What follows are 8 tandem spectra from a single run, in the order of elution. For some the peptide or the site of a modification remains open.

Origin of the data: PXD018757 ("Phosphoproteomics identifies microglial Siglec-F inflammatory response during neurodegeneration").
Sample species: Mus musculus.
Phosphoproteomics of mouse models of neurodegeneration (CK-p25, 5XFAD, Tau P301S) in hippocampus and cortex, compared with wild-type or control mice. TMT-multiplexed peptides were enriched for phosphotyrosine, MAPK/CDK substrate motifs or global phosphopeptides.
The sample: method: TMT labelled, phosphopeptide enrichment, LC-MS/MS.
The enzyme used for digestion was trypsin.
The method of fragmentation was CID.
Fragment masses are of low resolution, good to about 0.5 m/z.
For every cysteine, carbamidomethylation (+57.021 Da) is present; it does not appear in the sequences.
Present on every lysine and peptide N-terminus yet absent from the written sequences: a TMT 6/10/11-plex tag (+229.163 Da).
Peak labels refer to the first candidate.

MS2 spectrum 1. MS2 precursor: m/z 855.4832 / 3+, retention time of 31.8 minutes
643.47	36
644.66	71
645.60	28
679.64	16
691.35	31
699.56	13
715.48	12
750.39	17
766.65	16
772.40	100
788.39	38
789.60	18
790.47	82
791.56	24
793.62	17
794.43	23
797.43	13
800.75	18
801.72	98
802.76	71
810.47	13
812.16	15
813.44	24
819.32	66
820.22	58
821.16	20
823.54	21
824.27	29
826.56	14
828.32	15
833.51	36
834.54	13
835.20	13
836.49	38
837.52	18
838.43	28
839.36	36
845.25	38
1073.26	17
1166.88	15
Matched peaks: none
Top hit: not identified

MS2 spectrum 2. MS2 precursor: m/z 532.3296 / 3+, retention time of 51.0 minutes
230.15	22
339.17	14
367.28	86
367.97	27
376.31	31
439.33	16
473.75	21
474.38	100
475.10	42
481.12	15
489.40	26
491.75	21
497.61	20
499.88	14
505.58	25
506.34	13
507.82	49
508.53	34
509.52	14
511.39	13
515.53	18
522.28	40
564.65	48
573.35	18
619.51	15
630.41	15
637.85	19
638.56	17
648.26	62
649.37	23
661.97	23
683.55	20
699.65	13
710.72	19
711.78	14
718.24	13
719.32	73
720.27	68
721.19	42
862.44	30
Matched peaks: y_1 +K = 376.31, y_6²⁺ = 619.51, b_4²⁺ = 367.28, b_5 or y_3 = 862.44
Top hit: QFEVEKK (fair, 75%)

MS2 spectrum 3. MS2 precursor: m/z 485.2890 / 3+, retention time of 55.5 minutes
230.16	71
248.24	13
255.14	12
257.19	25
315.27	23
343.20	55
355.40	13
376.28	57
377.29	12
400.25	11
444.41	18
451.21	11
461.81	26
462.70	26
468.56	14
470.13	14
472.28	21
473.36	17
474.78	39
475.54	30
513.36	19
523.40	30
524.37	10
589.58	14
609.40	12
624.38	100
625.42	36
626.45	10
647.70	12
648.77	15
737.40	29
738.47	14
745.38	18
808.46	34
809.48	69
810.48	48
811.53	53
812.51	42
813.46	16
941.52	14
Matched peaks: y_1 +K = 376.28, y_2 +H = 513.36, y_2²⁺ = 257.19, y_4²⁺ +PV = 355.40, b_1 +L = 343.20, b_2 +E = 472.28, b_4 +WS = 745.38, b_6 +PV = 941.52, a_1 = 315.27, y_1 isotope = 377.29
Top hit: LEWSPVHK (tentative, 55%)

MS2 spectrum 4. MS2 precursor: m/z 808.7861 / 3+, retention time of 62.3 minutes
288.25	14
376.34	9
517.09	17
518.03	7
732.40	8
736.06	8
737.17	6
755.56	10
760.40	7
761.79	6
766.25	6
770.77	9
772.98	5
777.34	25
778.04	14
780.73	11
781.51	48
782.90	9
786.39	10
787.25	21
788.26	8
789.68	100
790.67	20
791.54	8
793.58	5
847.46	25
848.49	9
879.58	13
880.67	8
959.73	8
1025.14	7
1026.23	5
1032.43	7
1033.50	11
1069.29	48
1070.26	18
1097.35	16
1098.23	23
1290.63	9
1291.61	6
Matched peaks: y_2 +LR = 288.25, y_4 +KD = 760.40, y_11²⁺ = 789.68, b_4 = 732.40, b_5 +D = 847.46, b_14²⁺ = 1069.29, y_15-H2O²⁺ = 1025.14, b_5 isotope = 848.49
Top hit: QNFIDPLQNLHDKDLR (good, 90%)

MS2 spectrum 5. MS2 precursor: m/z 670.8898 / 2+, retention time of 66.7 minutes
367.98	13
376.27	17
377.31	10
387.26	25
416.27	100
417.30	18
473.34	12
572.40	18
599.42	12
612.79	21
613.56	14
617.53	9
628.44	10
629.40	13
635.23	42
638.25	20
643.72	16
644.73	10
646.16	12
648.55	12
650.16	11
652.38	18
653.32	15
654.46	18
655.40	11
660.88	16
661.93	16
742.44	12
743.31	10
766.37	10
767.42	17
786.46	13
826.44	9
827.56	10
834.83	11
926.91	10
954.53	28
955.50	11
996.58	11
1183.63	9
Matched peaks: y_3 +IVR = 387.26, y_5 +PD = 599.42, y_8 +GGL = 826.44, y_10 +GL = 996.58, b_4 = 572.40, b_5 +G = 629.40, b_6 +L = 742.44, b_8 +PD = 954.53, b_8 isotope = 955.50
Top hit: DGLGGLPDIVR (good, 85%)

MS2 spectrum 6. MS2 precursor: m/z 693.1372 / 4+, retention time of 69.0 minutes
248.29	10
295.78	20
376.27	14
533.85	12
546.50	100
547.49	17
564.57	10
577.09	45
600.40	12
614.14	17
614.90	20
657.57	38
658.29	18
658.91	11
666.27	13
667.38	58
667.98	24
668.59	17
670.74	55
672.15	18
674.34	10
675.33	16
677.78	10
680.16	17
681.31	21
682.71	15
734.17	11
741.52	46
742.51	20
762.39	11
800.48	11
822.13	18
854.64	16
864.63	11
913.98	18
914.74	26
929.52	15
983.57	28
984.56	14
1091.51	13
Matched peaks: y_5 = 600.40, y_7 +AE = 800.48, y_8 +E = 929.52, y_12²⁺ = 822.13, b_7²⁺ = 564.57, b_9³⁺ +NK = 533.85, b_10²⁺ +E = 864.63, b_10³⁺ = 577.09, b_12³⁺ +IE = 657.57, b_13³⁺ +A = 681.31
Top hit: VHYLEQQNKEIEAEIQALR (good, 90%)

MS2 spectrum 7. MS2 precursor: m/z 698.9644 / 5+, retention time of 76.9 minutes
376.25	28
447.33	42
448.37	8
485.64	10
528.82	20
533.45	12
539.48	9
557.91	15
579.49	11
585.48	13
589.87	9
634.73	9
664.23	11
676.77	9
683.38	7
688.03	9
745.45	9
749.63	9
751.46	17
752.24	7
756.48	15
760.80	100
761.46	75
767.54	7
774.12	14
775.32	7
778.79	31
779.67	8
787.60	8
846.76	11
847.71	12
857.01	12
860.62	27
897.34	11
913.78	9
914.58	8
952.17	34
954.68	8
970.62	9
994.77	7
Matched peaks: y_12²⁺ = 751.46, y_14²⁺ +FA = 860.62, y_16²⁺ +ST = 954.68, b_5²⁺ = 533.45, b_6²⁺ +L = 589.87, b_13³⁺ = 664.23
Top hit: LIKDHLFEESTFAPYIDELSDEQHR (good, 90%)

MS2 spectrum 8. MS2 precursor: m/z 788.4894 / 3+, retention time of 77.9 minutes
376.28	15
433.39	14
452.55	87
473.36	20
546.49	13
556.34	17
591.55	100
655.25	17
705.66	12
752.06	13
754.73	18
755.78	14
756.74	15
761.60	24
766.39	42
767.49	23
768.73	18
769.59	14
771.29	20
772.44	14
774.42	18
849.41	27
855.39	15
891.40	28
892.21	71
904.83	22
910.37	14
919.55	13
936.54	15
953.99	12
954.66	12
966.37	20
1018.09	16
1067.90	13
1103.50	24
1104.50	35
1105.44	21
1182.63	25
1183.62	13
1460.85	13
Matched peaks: y_1 +K = 376.28, y_2 +G = 433.39, y_3 +I = 546.49, y_4²⁺ +K = 452.55, y_8²⁺ = 705.66, y_12²⁺ = 904.83, y_13²⁺ +V = 953.99, y_14²⁺ +Q = 1018.09, b_3 +VQV = 556.34, b_4 +V = 655.25, b_7 +VTV = 954.66, b_9 +LD = 1182.63, b_11 +YD = 1460.85, b_13²⁺ +KI = 966.37, b_7-H2O = 936.54, y_6²⁺ or b_9²⁺ = 591.55, y_9²⁺ or b_5 = 754.73, b_6 or y_11²⁺ = 855.39, b_9 isotope = 1183.62
Top hit: VQVVVTVLDYDKIGK (fair, 70%) / VQVVVTVLDYDKLGK (speculative, 25%)
The sequence fits with Ile and with Leu.